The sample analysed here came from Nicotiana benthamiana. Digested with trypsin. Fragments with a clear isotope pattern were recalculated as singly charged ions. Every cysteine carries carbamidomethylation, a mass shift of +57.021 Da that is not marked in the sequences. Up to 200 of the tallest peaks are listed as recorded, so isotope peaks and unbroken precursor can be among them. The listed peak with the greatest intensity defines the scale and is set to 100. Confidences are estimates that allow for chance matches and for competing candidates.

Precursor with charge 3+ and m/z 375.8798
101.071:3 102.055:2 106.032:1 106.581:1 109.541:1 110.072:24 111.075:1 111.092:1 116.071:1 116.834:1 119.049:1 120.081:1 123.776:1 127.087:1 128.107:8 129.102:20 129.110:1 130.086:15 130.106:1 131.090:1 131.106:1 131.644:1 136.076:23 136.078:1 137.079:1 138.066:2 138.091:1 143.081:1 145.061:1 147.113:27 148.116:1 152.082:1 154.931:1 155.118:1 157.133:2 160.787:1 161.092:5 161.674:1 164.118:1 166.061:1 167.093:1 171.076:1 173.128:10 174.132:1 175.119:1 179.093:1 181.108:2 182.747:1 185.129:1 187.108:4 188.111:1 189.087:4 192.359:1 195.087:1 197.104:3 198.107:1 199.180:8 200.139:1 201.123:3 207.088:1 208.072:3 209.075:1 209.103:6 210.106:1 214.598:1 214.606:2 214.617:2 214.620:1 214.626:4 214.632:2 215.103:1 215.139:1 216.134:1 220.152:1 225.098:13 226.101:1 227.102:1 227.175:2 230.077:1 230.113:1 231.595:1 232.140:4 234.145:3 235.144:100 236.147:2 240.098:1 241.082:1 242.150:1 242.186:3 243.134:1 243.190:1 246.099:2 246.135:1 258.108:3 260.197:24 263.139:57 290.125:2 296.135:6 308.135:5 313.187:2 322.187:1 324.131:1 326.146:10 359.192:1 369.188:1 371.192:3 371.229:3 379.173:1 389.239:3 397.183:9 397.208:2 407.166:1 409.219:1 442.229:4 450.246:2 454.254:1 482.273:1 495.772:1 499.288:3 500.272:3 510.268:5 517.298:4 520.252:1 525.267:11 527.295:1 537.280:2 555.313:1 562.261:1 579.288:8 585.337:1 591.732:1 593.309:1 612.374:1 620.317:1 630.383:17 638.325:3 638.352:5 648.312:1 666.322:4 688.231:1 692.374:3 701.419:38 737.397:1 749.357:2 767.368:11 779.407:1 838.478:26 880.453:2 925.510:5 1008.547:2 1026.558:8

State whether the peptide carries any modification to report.
None to report.

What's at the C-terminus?
Lysine, written K.

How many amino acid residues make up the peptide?
Residue count: 10.

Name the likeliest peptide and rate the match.
1) VTSHALQELK | 99%

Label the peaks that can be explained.
101.071,immonium Q
102.055,immonium E
110.072,immonium H
111.075,immonium H isotope
129.102,y_1-H2O
130.086,y_1-NH3
130.106,y_1-H2O isotope
131.090,y_1-NH3 isotope
147.113,y_1
148.116,y_1 isotope
173.128,a_2
174.132,a_2 isotope
201.123,b_2
242.186,y_2-H2O
243.190,y_2-H2O isotope
260.197,y_2
296.135,int SHA
308.135,int TSH-H2O
313.187,int ALQ
322.187,int HAL
326.146,int TSH
371.192,int LQE
371.229,y_3-H2O
389.239,y_3
397.183,int TSHA
409.219,int SHAL
442.229,int ALQE
450.246,int HALQ
454.254,y_8-H2O++
499.288,y_4-H2O
500.272,y_4-NH3
517.298,y_4
612.374,y_5-H2O
630.383,y_5
701.419,y_6
737.397,b_7
838.478,y_7
925.510,y_8
1008.547,y_9-H2O
1026.558,y_9